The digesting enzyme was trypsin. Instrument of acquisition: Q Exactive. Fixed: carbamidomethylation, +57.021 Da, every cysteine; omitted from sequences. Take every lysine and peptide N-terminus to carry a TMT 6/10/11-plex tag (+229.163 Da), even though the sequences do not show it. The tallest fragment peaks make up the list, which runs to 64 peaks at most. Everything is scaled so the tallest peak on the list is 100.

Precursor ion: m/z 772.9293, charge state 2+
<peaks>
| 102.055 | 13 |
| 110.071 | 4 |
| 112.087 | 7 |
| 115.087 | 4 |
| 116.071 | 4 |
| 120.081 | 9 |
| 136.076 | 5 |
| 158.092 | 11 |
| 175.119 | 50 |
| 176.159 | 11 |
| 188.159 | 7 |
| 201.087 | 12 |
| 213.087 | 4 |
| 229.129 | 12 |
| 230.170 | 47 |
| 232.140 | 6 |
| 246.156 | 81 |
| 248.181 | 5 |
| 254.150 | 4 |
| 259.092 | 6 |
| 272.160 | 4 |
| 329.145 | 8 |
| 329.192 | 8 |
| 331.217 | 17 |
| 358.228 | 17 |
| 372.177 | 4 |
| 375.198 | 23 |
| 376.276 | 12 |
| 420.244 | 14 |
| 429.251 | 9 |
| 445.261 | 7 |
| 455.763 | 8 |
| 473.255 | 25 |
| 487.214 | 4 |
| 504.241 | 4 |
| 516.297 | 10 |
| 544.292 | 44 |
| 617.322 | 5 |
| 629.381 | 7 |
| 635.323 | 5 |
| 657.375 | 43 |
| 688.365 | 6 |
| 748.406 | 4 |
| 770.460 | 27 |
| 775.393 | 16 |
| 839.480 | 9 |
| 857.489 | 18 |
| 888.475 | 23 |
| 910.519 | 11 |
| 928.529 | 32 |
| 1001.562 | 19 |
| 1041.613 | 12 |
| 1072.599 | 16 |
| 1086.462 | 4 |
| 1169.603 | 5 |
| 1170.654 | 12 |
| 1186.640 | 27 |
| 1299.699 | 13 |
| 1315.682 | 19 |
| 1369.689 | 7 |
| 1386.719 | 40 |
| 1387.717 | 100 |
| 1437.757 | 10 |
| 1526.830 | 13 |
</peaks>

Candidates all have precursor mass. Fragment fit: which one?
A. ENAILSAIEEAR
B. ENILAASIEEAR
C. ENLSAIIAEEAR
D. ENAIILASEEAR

Best fit: A
The b and y ion matches total 20 for A, 14 for B, 12 for C and 16 for D.

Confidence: 99%
Ion assignments: E immonium = 102.055; R-NH3 immonium = 112.087; y1-NH3 = 158.092; y1 = 175.119; internal EA = 201.087; y2-NH3 = 229.129; tag ion = 230.170; y2 = 246.156; internal LSA-H2O = 254.150; internal EE = 259.092; internal LSA = 272.160; a1 = 331.217; internal IEE = 372.177; y3 = 375.198; a2 = 445.261; b2 = 473.255; y4-NH3 = 487.214; y4 = 504.241; a3 = 516.297; b3 = 544.292; y5 = 617.322; a4 = 629.381; b4 = 657.375; y6 = 688.365; b5 = 770.460; y7 = 775.393; b6-H2O = 839.480; b6 = 857.489; y8 = 888.475; b7-H2O = 910.519; b7 = 928.529; y9 = 1001.562; b8 = 1041.613; y10 = 1072.599; b9 = 1170.654; y11 = 1186.640; b10 = 1299.699